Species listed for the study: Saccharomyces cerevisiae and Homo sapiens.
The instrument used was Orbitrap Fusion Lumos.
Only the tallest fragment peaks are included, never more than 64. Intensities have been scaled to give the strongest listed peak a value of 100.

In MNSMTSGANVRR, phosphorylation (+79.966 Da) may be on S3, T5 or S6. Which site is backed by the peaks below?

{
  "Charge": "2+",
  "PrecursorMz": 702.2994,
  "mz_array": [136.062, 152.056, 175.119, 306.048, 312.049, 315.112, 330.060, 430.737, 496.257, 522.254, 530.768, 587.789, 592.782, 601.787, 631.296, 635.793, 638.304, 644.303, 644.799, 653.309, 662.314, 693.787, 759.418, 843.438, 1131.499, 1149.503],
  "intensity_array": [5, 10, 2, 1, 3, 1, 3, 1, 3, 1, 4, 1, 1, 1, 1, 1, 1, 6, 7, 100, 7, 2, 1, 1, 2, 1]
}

Putting the modification on S3 matches y8(2+) at 430.737 and y9(2+) at 496.257; putting it on T5 does not. It is S3, and not S6, that fits y8(2+) at 430.737, y9(2+) at 496.257 and y7 at 759.418. It sits on S3: MNS(+79.97)MTSGANVRR.

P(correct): 99%
Explained peaks: 175.119 [y1], 315.112 [b3-98], 430.737 [y8(2+)], 496.257 [y9(2+)], 530.768 [y10-98(2+)], 587.789 [y11-98(2+)], 653.309 [precursor-98(2+)], 693.787 [precursor-17(2+)], 759.418 [y7], 843.438 [y8-17], 1131.499 [b11-98]